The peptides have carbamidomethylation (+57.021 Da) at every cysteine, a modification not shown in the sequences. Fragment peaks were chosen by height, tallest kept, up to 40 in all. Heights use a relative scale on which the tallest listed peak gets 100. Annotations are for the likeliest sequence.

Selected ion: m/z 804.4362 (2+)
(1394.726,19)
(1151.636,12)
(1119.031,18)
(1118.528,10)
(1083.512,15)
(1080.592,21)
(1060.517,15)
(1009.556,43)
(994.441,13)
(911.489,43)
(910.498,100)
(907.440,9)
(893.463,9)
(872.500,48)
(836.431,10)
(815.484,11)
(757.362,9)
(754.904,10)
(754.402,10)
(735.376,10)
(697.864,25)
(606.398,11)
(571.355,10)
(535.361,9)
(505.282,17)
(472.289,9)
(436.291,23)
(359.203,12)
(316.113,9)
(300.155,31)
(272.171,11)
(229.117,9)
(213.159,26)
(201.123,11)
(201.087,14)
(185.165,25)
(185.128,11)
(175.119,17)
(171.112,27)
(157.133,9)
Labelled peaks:
171.112: internal-LG
175.119: y1
185.165: a2
201.087: internal-EA
201.123: internal-LS
213.159: b2
272.171: y2
359.203: y3
472.289: y4
505.282: y9++
571.355: y5
697.864: y14++
735.376: b8
754.402: y15++
754.904: y15++ isotope
815.484: y7
872.500: y8
1009.556: y9
1080.592: y10
1151.636: y11
1394.726: y14
Match: VLGGEAAHGMIVLSPR selected as M+1 (probable, 90%)
Modifications: none
Elemental formula: C70H119N21O20S
Calculated monoisotopic mass: 1605.8661 Da
Explained intensity: 52%
Bond coverage: 12 of 15
Precursor neutral mass: 1606.858 Da (M+1 peak)

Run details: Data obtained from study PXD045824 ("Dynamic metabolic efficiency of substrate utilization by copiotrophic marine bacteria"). The study's record names Alteromonas macleodii and Ruegeria pomeroyi DSS-3. Sample details: strain: DSS-3; material: cells; medium: acetate. The digesting enzyme was trypsin. Spectra were acquired on Orbitrap Fusion.